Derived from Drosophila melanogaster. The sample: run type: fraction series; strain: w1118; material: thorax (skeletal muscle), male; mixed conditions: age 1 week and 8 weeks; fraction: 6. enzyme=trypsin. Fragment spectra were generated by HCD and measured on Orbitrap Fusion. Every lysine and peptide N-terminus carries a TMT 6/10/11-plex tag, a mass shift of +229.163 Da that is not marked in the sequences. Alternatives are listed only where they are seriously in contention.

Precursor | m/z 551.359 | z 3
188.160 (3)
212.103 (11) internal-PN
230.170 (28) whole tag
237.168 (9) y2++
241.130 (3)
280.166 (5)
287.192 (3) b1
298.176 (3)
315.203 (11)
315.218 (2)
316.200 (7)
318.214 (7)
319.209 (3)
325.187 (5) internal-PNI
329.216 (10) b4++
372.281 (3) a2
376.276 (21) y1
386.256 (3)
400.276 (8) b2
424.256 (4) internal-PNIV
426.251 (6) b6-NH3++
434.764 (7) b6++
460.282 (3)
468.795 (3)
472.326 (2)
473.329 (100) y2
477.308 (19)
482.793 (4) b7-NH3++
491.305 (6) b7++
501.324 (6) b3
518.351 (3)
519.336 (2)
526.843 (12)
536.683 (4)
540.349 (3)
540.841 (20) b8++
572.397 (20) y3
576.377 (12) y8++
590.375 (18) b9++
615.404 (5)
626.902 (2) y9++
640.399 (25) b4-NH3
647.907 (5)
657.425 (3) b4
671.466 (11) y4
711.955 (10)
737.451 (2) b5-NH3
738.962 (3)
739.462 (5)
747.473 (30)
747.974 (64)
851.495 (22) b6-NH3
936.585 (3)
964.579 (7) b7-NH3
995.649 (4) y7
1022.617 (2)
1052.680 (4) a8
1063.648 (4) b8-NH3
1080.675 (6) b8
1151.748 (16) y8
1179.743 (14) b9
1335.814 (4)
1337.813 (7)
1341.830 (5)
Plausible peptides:
1. GITRPNIVVPK, 99%
Modifications: only the fixed ones
Molecular formula: C70[13C]8H136N18[15N]2O18
Theoretical neutral mass: 1651.0551 Da
Share of listed intensity explained: 64%
Cleavages seen: 9 of 10
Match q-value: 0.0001
Protein's organism: Drosophila melanogaster
Precursor neutral mass: 1651.055 Da